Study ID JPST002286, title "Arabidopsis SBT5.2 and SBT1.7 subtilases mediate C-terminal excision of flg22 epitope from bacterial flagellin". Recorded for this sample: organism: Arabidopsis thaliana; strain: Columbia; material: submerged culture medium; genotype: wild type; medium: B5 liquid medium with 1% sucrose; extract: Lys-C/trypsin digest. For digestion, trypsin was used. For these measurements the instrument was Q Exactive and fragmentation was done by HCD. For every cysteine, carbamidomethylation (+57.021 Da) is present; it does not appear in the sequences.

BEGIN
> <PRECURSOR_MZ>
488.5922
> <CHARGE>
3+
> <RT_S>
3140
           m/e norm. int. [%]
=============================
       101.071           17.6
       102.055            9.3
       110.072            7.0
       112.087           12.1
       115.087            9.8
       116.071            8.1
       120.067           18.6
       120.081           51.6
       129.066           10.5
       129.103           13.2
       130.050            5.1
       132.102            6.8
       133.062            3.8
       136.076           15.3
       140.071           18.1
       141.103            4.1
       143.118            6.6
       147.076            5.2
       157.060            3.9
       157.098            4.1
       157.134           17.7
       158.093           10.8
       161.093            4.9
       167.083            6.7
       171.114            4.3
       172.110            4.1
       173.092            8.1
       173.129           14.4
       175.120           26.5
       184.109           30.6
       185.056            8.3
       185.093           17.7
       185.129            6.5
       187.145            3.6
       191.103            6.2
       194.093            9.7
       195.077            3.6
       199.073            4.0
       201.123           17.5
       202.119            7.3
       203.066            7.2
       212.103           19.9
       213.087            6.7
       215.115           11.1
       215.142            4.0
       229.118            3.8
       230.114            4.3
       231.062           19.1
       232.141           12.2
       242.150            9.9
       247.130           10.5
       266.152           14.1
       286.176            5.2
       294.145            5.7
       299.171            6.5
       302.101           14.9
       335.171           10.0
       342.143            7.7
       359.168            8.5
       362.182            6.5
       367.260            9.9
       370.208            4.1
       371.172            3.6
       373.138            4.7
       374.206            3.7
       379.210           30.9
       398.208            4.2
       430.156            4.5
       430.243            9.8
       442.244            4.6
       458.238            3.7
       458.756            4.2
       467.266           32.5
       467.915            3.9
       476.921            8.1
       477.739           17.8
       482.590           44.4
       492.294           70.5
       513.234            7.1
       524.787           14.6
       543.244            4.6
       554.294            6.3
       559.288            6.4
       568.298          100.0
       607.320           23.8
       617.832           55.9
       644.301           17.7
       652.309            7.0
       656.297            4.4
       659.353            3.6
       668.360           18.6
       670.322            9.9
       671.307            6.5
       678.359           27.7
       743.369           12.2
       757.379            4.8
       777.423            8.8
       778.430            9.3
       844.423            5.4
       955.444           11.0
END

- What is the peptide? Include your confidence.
  QTVSDRVADLFGR (0.99)

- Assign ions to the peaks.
  y10²⁺ (568.298) | y4 (492.294) | y11²⁺ (617.832) | immonium F (120.081) | p-H2O³⁺ (482.590) | y8²⁺ (467.266) | y3 (379.210) | y6 (678.359) | y1 (175.120) | y5 (607.320) | b2-H2O (212.103) | y12²⁺ (668.360) | b9-H2O²⁺ (477.739) | a1 (101.071) | internal-TV (201.123) | internal-TV-CO (173.129) | y2 (232.141) | immonium R-NH3 (112.087) | y2-NH3 (215.115) | b9-NH3 (955.444) | y1-NH3 (158.093) | b6-H2O²⁺ (335.171) | b6-NH3 (670.322) | y7 (777.423) | internal-SDR (359.168) | internal-SD-H2O (185.056) | a2 (202.119) | internal-SD (203.066) | b5-H2O (513.234) | b2-NH3 (213.087) | internal-VA-CO (143.118) | y3-NH3 (362.182) | y10-H2O²⁺ (559.288) | internal-DRVA (442.244) | internal-VA (171.114) | b2 (230.114) | y8-NH3²⁺ (458.756) | b4-H2O (398.208) | internal-DL (229.118) | internal-VSDR (458.238) | y12-H2O²⁺ (659.353)

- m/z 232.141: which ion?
  m/z 232.141 is due to y2, that is, the last 2 residues (GR), charge 1+.

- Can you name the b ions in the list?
  b2.